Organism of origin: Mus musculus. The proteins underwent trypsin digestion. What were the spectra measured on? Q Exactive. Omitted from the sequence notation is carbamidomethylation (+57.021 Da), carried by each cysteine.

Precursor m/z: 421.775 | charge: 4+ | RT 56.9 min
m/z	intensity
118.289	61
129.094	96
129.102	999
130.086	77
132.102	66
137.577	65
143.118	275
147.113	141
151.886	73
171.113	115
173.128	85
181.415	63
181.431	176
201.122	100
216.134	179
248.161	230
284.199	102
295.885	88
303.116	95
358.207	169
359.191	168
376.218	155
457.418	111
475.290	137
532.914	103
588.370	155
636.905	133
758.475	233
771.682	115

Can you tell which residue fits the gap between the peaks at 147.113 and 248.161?
Delta = 101.048; match: threonine (T) (residue mass 101.048).

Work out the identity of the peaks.
129.10 (y(1)-H2O) | 143.12 (a(2)) | 758.48 (y(7)) | 248.16 (y(2)) | 216.13 (int(KS)) | 358.21 (y(3)-H2O) | 359.19 (y(3)-NH3) | 376.22 (y(3)) | 588.37 (y(5)) | 147.11 (y(1)) | 475.29 (y(4)) | 636.91 (y(12)++) | 171.11 (b(2)) | 284.20 (b(3)) | 201.12 (int(SL)) | 173.13 (int(SL-CO)) | 130.09 (y(1)-NH3)

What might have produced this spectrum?
LGLKSLVSKGILVQTK (firm, 99%)